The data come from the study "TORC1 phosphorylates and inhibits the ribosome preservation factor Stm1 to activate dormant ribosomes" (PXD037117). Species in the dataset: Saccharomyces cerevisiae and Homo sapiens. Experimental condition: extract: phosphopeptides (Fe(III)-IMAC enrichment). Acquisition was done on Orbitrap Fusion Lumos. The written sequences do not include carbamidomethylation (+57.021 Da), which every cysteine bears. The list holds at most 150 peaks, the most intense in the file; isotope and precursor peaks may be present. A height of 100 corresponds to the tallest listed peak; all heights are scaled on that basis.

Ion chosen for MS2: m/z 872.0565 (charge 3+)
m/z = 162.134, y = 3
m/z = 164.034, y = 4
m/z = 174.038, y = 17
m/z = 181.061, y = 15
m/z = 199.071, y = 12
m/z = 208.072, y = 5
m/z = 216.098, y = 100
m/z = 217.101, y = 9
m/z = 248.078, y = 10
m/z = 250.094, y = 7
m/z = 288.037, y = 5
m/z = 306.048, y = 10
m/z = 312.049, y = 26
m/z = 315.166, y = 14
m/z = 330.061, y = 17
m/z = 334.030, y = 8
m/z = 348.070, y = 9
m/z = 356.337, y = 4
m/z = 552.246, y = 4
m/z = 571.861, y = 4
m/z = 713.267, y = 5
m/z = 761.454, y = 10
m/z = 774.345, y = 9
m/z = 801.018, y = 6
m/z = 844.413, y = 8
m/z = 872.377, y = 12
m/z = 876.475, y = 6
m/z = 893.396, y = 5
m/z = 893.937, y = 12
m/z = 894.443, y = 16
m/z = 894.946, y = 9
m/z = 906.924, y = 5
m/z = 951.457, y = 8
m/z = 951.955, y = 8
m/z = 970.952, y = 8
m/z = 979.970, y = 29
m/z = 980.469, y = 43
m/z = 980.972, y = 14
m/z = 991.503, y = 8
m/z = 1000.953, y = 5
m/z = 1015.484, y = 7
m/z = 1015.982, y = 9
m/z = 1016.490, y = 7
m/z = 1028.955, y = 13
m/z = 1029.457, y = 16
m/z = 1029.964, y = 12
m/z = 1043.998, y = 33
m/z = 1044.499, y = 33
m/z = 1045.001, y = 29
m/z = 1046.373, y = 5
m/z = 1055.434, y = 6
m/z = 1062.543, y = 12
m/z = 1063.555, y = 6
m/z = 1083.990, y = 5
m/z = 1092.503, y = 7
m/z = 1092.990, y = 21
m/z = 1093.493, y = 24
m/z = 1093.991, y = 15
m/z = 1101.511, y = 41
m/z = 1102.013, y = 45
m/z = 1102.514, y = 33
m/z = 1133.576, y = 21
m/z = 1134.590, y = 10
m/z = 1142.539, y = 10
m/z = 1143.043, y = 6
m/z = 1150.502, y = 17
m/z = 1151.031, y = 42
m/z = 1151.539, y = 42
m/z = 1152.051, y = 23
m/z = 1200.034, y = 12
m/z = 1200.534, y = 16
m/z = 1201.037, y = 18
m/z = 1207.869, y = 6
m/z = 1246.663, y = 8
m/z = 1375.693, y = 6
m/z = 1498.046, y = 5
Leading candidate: SQVDGAGDVS(+79.97)NEEIAADDTKKQEK
Posterior probability: 0.99
Not ruled out: none
Mods: phosphorylation on S10; Calculated monoisotopic mass: 2613.1443 Da; Intensity explained: 79%; Bond coverage: 12 of 23; Neutral mass: 2613.148 Da; Residues whose order the peaks leave open: S1-Q2, G5-A6, G7-V9, S10-E12, T19-K24
Fragment matches: y6 at 761.454, y7 at 876.475, y8 at 991.503, y9 at 1062.543, y10 at 1133.576, y11 at 1246.663, y12 at 1375.693, y15²⁺ at 893.396, y18²⁺ at 1028.955, y20²⁺ at 1092.990, y21²⁺ at 1150.502, y22²⁺ at 1200.034, b2 at 216.098, b3 at 315.166, y15-H3PO4²⁺ at 844.413, y16-H3PO4²⁺ at 893.937, y17-H3PO4²⁺ at 951.457, y18-H3PO4²⁺ at 979.970, y19-H3PO4²⁺ at 1015.484, y20-H3PO4²⁺ at 1043.998, y20-H2O²⁺ at 1083.990, y21-H3PO4²⁺ at 1101.511, y22-H3PO4²⁺ at 1151.031, b2-NH3 at 199.071, b8-NH3 at 713.267, b2 M+1 at 217.101, y16-H3PO4²⁺ M+1 at 894.443, y16-H3PO4²⁺ M+2 at 894.946, y17-H3PO4²⁺ M+1 at 951.955, y18-H3PO4²⁺ M+1 at 980.469, y18-H3PO4²⁺ M+2 at 980.972, y19-H3PO4²⁺ M+1 at 1015.982, y19-H3PO4²⁺ M+2 at 1016.490, y18²⁺ M+1 at 1029.457, y18²⁺ M+2 at 1029.964, y20-H3PO4²⁺ M+1 at 1044.499, y20-H3PO4²⁺ M+2 at 1045.001, y9 M+1 at 1063.555, y20²⁺ M+1 at 1093.493, y20²⁺ M+2 at 1093.991, y21-H3PO4²⁺ M+1 at 1102.013, y21-H3PO4²⁺ M+2 at 1102.514, y10 M+1 at 1134.590, y22-H3PO4²⁺ M+1 at 1151.539, y22-H3PO4²⁺ M+2 at 1152.051, y22²⁺ M+1 at 1200.534, y22²⁺ M+2 at 1201.037